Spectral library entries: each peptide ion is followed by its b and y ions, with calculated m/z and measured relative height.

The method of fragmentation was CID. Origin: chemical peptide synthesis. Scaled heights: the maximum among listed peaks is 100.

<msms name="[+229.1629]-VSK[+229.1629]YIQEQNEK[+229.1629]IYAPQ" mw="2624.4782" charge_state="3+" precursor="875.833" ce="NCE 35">
<peak_mz>315.1663 525.3416 589.3709 653.8922 717.9215 774.9429 788.9120 839.4642 845.4541 948.5716 1018.0932 1074.6353 1077.6141 1156.1669 1177.7345 1191.6571</peak_mz>
<height>2 2 3 4 4 3 5 7 1 2 8 18 1 27 3 100</height>
<ion>"y3" "b5++" "b6++" "b7++" "b8++" "b9++" "y11++" "b10++" "y12++" "y6" "b11++" "b12++" "y7" "b13++" "b6" "y8"</ion>
</msms>

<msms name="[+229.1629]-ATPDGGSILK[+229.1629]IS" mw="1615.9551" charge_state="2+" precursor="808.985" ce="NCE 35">
<peak_mz>301.2073 402.2550 499.3078 559.8346 576.3918 608.3610 614.3347 658.8848 671.3562 689.4759 699.9215 728.3776 756.4635 802.5599 815.4097 889.5920 928.4937 946.6135 1003.6349 1041.5778 1118.6619 1215.7146 1316.7623</peak_mz>
<height>14 26 3 1 11 2 75 2 3 10 100 8 75 2 3 3 6 3 81 8 5 42 8</height>
<ion>"b1" "b2" "b3" "y9++" "y3" "y10++" "b4" "y11++" "b5" "y4" "b10++" "b6" "b11++" "y5" "b7" "y6" "b8" "y7" "y8" "b9" "y9" "y10" "y11"</ion>
</msms>

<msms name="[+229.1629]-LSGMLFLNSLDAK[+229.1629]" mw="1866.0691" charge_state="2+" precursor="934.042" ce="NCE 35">
<peak_mz>343.2543 376.2757 430.2863 438.7531 447.3128 487.3078 562.3398 568.8293 618.3483 675.4238 731.4323 762.4559 876.4988 878.5007 989.5829 991.5848 1105.6277 1136.6512 1192.6598 1249.7354 1305.7438 1380.7759 1420.7708 1437.7974 1491.8079 1524.8293</peak_mz>
<height>13 29 8 1 100 15 17 1 42 15 46 36 43 55 34 36 20 37 11 35 8 4 75 12 11 19</height>
<ion>"b1" "y1" "b2" "y6++" "y2" "b3" "y3" "y8++" "b4" "y4" "b5" "y5" "y6" "b6" "y7" "b7" "b8" "y8" "b9" "y9" "b10" "y10" "b11" "y11" "b12" "y12"</ion>
</msms>

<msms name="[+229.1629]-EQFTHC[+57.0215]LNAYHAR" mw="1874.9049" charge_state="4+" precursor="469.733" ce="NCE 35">
<peak_mz>175.1190 192.1111 246.1561 273.6428 309.1613 359.2128 366.1828 381.1822 383.2150 414.8647 422.7249 436.7268 463.8875 487.2714 502.7402 506.5737 516.7421 544.2593 546.2783 571.2697 573.2842 617.3154 621.7935 630.3057 634.3398 665.8242 731.3583 735.3875 747.3559 844.4424 872.4464 1004.4731</peak_mz>
<height>9 9 20 9 4 10 3 20 70 12 22 5 8 17 21 1 12 14 17 35 12 8 5 44 13 100 7 12 13 2 2 2</height>
<ion>"y1" "y3++" "y2" "y4++" "y5++" "b1" "y6++" "y9+++" "y3" "y10+++" "y7++" "b5++" "y11+++" "b2" "y8++" "y12+++" "b6++" "b11+++" "y4" "y9++" "b7++" "y5" "y10++" "b8++" "b3" "b9++" "y6" "b4" "b10++" "y7" "b5" "y8"</ion>
</msms>

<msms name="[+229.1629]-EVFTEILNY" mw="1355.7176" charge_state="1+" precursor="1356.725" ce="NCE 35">
<peak_mz>458.2812 605.3496 706.3973 835.4399 948.5240 1061.6080 1175.6510</peak_mz>
<height>9 16 17 91 100 95 67</height>
<ion>"b2" "b3" "b4" "b5" "b6" "b7" "b8"</ion>
</msms>

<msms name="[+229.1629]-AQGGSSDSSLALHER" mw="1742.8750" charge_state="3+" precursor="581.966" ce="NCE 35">
<peak_mz>175.1190 221.1139 277.6559 301.2073 304.1616 313.1745 369.7165 413.2325 429.2659 441.2205 456.7485 486.2874 514.2620 543.3088 554.3045 557.7780 601.2940 625.3416 630.3409 658.3155 717.3729 720.8677 722.3448 738.4257 785.3890 825.4577 832.3998 912.4897 919.4319 1006.4639 1027.5167 1114.5487 1119.5480 1190.5851 1303.6691</peak_mz>
<height>10 4 6 6 15 10 9 15 14 72 47 45 15 31 84 26 5 100 24 25 21 19 9 30 39 23 43 13 12 24 4 1 6 5 7</height>
<ion>"y1" "y3++" "y4++" "b1" "y2" "y5++" "y6++" "y7++" "b2" "y3" "y8++" "b3" "y9++" "b4" "y4" "y10++" "y11++" "y5" "b5" "y13++" "b6" "b13++" "y14++" "y6" "b14++" "y7" "b7" "y8" "b8" "b9" "y9" "y10" "b10" "b11" "b12"</ion>
</msms>

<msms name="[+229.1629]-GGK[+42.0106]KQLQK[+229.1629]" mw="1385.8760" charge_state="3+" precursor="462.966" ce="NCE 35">
<peak_mz>252.6708 257.6630 309.2128 321.7104 344.2131 373.2421 376.2757 385.7397 437.2896 442.2818 504.3343 506.3111 514.3187 522.3423 550.8531 617.4184 642.4136 745.4769 770.4722</peak_mz>
<height>2 2 7 26 1 5 56 36 3 75 100 16 5 1 4 30 12 8 5</height>
<ion>"y2++" "b3++" "y3++" "b4++" "b2" "y4++" "y1" "b5++" "y5++" "b6++" "y2" "b7++" "b3" "y6++" "y7++" "y3" "b4" "y4" "b5"</ion>
</msms>

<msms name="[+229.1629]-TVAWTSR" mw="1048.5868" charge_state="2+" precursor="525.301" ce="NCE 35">
<peak_mz>175.1190 262.1510 310.6612 331.2179 363.1987 430.2863 501.3234 549.2780 620.3151 687.4027 719.3835 788.4504 875.4824</peak_mz>
<height>37 10 4 42 10 42 100 21 50 90 65 67 46</height>
<ion>"y1" "y2" "y5++" "b1" "y3" "b2" "b3" "y4" "y5" "b4" "y6" "b5" "b6"</ion>
</msms>

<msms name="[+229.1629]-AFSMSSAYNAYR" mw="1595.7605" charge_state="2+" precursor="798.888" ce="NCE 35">
<peak_mz>301.2073 338.1823 409.2194 448.2757 523.2623 531.7373 535.3077 575.2533 648.7875 666.3483 686.3256 753.3802 757.3628 840.4123 844.3948 911.4494 931.4268 1062.4673 1074.5127 1149.4994 1188.5557 1259.5928 1296.5677 1422.6561</peak_mz>
<height>55 6 13 55 12 4 88 4 23 47 25 47 31 47 40 86 86 51 55 95 40 43 100 44</height>
<ion>"b1" "y2" "y3" "b2" "y4" "y9++" "b3" "y10++" "y11++" "b4" "y5" "b5" "y6" "b6" "y7" "b7" "y8" "y9" "b8" "y10" "b9" "b10" "y11" "b11"</ion>
</msms>

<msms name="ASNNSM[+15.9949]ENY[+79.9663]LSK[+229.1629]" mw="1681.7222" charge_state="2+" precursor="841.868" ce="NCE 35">
<peak_mz>273.1194 376.2757 387.1623 463.3078 474.1943 531.7571 576.3918 605.2748 621.2297 648.7908 705.8123 750.2723 762.8338 806.3498 819.4215 864.3152 933.4644 1062.5070 1107.3448 1209.5424 1220.4290 1296.5745 1307.4609 1410.6173 1524.6603</peak_mz>
<height>4 44 7 47 7 11 54 5 7 16 25 25 73 47 100 6 33 12 9 17 12 16 12 6 6</height>
<ion>"b3" "y1" "b4" "y2" "b5" "y6++" "y3" "y7++" "b6" "y8++" "y9++" "b7" "y10++" "y11++" "y4" "b8" "y5" "y6" "b9" "y7" "b10" "y8" "b11" "y9" "y10"</ion>
</msms>